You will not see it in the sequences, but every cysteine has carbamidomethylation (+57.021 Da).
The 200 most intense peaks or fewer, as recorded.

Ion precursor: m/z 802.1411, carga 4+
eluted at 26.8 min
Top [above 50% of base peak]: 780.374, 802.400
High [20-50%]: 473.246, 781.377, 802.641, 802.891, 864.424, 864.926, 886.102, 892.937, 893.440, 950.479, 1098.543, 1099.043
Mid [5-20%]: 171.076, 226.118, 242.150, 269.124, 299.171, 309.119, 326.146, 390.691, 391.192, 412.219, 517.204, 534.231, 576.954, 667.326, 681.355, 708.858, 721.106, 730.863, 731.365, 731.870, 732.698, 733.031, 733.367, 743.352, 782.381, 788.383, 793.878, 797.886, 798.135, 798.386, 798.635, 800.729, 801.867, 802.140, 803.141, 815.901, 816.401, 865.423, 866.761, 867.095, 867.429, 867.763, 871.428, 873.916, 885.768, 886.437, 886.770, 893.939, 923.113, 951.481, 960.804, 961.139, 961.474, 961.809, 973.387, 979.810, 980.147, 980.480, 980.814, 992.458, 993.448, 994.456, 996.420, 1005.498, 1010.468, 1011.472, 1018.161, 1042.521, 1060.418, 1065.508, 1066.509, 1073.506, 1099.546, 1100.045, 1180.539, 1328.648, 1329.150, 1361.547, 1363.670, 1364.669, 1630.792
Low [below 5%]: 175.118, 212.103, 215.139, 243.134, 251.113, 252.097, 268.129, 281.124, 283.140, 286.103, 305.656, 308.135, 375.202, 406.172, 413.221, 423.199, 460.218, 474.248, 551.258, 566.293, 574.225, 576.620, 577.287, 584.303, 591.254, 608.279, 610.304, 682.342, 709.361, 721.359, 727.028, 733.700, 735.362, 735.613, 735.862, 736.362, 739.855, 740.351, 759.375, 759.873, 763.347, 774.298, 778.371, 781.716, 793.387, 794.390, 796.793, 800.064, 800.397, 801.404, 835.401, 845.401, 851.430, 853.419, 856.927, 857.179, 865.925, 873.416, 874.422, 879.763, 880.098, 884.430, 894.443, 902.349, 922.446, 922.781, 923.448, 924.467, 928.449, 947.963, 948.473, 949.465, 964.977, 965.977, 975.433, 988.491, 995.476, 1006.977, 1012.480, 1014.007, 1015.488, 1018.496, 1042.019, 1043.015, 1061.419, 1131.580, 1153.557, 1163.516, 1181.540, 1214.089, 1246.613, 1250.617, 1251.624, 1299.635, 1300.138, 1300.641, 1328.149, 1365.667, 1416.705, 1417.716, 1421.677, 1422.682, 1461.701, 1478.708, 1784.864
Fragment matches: 171.08 = internal-P(+15.99)G, 175.12 = y1, 212.10 = internal-PN, 226.12 = internal-PQ, 242.15 = internal-P(+15.99)K, 251.11 = b3-H2O, 252.10 = b3-NH3, 268.13 = internal-GPP(+15.99), 269.12 = b3, 283.14 = internal-GPQ, 299.17 = internal-GP(+15.99)K, 305.66 = y5++, 308.14 = b4-H2O, 309.12 = b4-NH3, 326.15 = b4, 390.69 = y7++, 391.19 = y7++ M+1, 406.17 = b5-NH3, 412.22 = internal-P(+15.99)GP(+15.99)K, 413.22 = internal-P(+15.99)GP(+15.99)K M+1, 423.20 = b5, 473.25 = y4, 474.25 = y4 M+1, 534.23 = b6-NH3, 551.26 = b6, 566.29 = internal-P(+15.99)GP(+15.99)KGP, 576.62 = y17+++, 576.95 = y17+++ M+1, 577.29 = y17+++ M+2, 584.30 = internal-P(+15.99)GKDGL, 591.25 = b7-NH3, 608.28 = b7, 610.30 = y5, 667.33 = y6, 682.34 = y13++, 730.86 = y14++, 731.37 = y14++ M+1, 731.87 = y14++ M+2, 732.70 = y22+++, 733.03 = y22+++ M+1, 733.37 = y22+++ M+2, 733.70 = y22+++ M+3, 739.86 = b16++, 740.35 = b16++ M+1, 759.38 = y15++, 759.87 = y15++ M+1, 763.35 = y7-NH3, 780.37 = y7, 781.38 = y7 M+1, 782.38 = y7 M+2, 788.38 = b17++, 797.89 = p-NH3++++, 798.14 = p-NH3++++ M+1, 798.39 = p-NH3++++ M+2, 798.64 = p-NH3++++ M+3, 802.14 = p++++, 815.90 = y16++, 816.40 = y16++ M+1, 864.42 = y17++, 864.93 = y17++ M+1, 865.42 = y17++ M+2, 865.93 = y17++ M+3, 866.76 = y26+++, 867.10 = y26+++ M+1, 867.43 = y26+++ M+2, 867.76 = y26+++ M+3, 873.42 = b19++, 873.92 = b19++ M+1, 874.42 = b19++ M+2, 884.43 = y18-NH3++, 885.77 = y27+++, 886.10 = y27+++ M+1, 886.44 = y27+++ M+2, 886.77 = y27+++ M+3, 892.94 = y18++, 893.44 = y18++ M+1, 893.94 = y18++ M+2, 894.44 = y18++ M+3, 928.45 = y28+++, 948.47 = y19-NH3++, 950.48 = y9, 951.48 = y9 M+1, 960.80 = y29+++, 961.14 = y29+++ M+1, 961.47 = y29+++ M+2, 961.81 = y29+++ M+3, 979.81 = y30+++, 980.15 = y30+++ M+1, 980.48 = y30+++ M+2, 980.81 = y30+++ M+3, 992.46 = b11-H2O, 993.45 = b11-NH3, 994.46 = b11-NH3 M+1, 1006.98 = b22++, 1010.47 = b11, 1011.47 = b11 M+1, 1012.48 = b11 M+2, 1042.02 = y21++, 1042.52 = y21++ M+1, 1043.02 = y21++ M+2, 1065.51 = y10, 1066.51 = y10 M+1, 1098.54 = y22++, 1099.04 = y22++ M+1, 1099.55 = y22++ M+2, 1100.05 = y22++ M+3, 1163.52 = b13-NH3, 1180.54 = b13, 1181.54 = b13 M+1, 1250.62 = y12, 1251.62 = y12 M+1, 1299.64 = y26++, 1300.14 = y26++ M+1, 1300.64 = y26++ M+2, 1328.15 = y27++, 1328.65 = y27++ M+1, 1329.15 = y27++ M+2, 1363.67 = y13, 1364.67 = y13 M+1, 1365.67 = y13 M+2, 1421.68 = b15, 1422.68 = b15 M+1, 1478.71 = b16, 1630.79 = y16, 1784.86 = y18
Potential peptides:
1. GPNGPQGPTGFP(+15.99)GP(+15.99)KGPP(+15.99)GPP(+15.99)GKDGLP(+15.99)GHP(+15.99)GQR (confidence 0.75)

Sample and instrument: Sample from Homo sapiens. Cleaved with trypsin. Fragment spectra were generated by HCD and measured on Orbitrap Fusion Lumos.